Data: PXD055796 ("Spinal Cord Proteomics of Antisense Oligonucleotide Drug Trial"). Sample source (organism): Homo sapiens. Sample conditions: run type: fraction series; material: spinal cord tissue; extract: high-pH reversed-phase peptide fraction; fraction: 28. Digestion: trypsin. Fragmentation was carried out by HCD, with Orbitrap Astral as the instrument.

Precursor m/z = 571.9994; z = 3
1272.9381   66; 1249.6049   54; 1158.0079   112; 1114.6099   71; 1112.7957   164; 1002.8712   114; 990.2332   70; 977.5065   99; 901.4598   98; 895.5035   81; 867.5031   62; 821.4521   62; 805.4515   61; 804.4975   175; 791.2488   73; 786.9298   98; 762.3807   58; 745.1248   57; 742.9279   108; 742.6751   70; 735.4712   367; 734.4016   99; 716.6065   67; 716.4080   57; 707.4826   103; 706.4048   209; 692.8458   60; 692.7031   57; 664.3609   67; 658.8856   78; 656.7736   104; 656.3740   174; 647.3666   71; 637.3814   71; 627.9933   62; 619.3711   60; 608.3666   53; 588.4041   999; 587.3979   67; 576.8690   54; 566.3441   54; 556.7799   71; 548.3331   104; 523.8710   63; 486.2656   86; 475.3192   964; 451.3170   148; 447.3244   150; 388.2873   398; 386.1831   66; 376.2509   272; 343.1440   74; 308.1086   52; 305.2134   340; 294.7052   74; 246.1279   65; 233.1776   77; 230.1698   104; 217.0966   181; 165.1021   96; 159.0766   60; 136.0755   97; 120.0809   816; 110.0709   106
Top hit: (+304.21)-AVIFC(+57.02)LS(-18.01)ADK(+304.21) (confidence 80%); or (+304.21)-AVIFC(+57.02)LSAD(-18.01)K(+304.21) (confidence 5%)
The site of the modification is ambiguous.
Source protein: Destrin (DSTN, P60981)
Organism: Homo sapiens
Observed mass: 1712.976 Da
Fragment annotation, taking the likeliest candidate:
120.0809,immonium F
305.2134,intact tag
308.1086,int FC(+57.02)
343.1440,int C(+57.02)LS(-18.01)
376.2509,b1
447.3244,a2
451.3170,y1
475.3192,b2
548.3331,y2-H2O
566.3441,y2
588.4041,b3
619.3711,y3-H2O
637.3814,y3
706.4048,y4
735.4712,b4
867.5031,a5
895.5035,b5